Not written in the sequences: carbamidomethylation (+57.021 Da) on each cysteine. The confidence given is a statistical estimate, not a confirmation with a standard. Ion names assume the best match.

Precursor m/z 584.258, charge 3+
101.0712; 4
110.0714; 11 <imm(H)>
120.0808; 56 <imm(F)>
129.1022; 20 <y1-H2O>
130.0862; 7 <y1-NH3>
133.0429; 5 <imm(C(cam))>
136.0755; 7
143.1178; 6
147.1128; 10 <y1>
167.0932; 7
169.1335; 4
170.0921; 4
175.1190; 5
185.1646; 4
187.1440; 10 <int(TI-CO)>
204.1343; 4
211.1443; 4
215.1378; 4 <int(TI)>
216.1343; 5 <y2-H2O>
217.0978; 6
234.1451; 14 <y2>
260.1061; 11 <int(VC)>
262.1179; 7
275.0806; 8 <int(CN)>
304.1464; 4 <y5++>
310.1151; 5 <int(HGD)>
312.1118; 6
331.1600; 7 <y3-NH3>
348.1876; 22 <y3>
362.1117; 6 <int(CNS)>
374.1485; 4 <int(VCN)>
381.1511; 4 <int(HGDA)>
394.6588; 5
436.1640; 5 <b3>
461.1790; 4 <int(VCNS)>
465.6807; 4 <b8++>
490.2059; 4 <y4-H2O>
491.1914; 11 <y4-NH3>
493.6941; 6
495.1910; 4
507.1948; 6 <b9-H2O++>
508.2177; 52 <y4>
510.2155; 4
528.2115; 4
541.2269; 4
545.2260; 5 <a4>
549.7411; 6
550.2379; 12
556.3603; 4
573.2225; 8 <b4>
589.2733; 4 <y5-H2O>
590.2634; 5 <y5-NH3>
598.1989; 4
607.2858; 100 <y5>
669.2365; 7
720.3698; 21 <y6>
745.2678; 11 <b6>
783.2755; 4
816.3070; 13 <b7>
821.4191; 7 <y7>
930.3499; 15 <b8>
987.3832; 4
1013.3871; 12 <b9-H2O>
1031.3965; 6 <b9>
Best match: [Carbamyl]-FNMHGDANTIVCNSK (0.50)
Neutral mass: 1749.752 Da

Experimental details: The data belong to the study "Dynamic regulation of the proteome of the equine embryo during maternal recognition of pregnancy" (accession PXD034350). The sample was sourced from Equus caballus. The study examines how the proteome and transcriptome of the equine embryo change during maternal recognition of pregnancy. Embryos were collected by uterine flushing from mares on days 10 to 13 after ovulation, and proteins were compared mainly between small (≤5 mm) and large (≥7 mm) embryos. Experimental condition: material: embryo (conceptus). Protein cleavage by trypsin. Recorded with HCD fragmentation (instrument: Q Exactive HF).